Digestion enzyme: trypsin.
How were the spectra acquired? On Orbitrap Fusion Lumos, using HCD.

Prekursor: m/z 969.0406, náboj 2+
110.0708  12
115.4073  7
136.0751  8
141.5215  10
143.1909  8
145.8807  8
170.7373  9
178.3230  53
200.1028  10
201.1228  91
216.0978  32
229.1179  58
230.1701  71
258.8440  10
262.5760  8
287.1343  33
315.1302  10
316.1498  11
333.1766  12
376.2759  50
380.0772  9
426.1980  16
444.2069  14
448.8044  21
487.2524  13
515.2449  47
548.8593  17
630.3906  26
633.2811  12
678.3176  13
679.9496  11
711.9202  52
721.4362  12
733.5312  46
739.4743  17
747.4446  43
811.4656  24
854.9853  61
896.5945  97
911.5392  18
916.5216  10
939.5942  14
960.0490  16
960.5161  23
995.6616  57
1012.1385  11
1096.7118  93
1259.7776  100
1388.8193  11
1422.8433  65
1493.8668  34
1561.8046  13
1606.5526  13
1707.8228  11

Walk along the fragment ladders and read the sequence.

Precursor at m/z 969.0406 and 2+, hence neutral mass 1936.067 Da.

Reading from the C-terminal end, the y series starts at water plus a proton (19.018):
y1 376.2759: +357.2581 = K(+229.16)
y2 733.5312: +357.2553 = K(+229.16)
y3 896.5945: +163.0633 = Y
y4 995.6616: +99.0671 = V
y5 1096.7118: +101.0502 = T
y6 1259.7776: +163.0658 = Y
y7 1422.8433: +163.0657 = Y
y8 1493.8668: +71.0235 = A
Step from the final y ion to the whole peptide (MH+): 443.21 = a gap (residues unknown)

From a start of one proton (1.007), the b ions read from the N-terminal end:
b2 229.1179: +228.1106 = a gap that fits D + L/I, or E + V, or M + P (order open)
b3 316.1498: +87.0319 = S
b4 444.2069: +128.0571 = Q
b5 515.2449: +71.0380 = A
b6 678.3176: +163.0727 = Y
b? 1561.8046: +883.4870 = a gap (residues unknown)
Taking water and the last b ion from MH+ leaves 357.26 = K(+229.16)

Partial sequence: [228.1106 Da]SQAYYTVYK[TMT6plex]K[TMT6plex].

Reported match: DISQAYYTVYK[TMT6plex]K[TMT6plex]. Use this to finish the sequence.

DI accounts for the 228.1106 gap (calc. 228.111).
Total: 1936.071 Da calculated, 1936.067 Da from the precursor.

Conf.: 0.99
Matched peaks: 376.2759 y1, 733.5312 y2, 896.5945 y3, 995.6616 y4, 1096.7118 y5, 1259.7776 y6, 630.3906 y6^2, 1422.8433 y7, 711.9202 y7^2, 1493.8668 y8, 747.4446 y8^2, 811.4656 y9^2, 854.9853 y10^2, 911.5392 y11^2, 229.1179 b2, 316.1498 b3, 444.2069 b4, 515.2449 b5, 678.3176 b6, 1561.8046 b11, 426.1980 b4-H2O, 201.1228 a2, 487.2524 a5, 960.0490 p-H2O^2, 960.5161 p-NH3^2, 200.1028 int QA, 216.0978 int SQ, 287.1343 int SQA, 136.0751 imm. Y, 230.1701 tag ion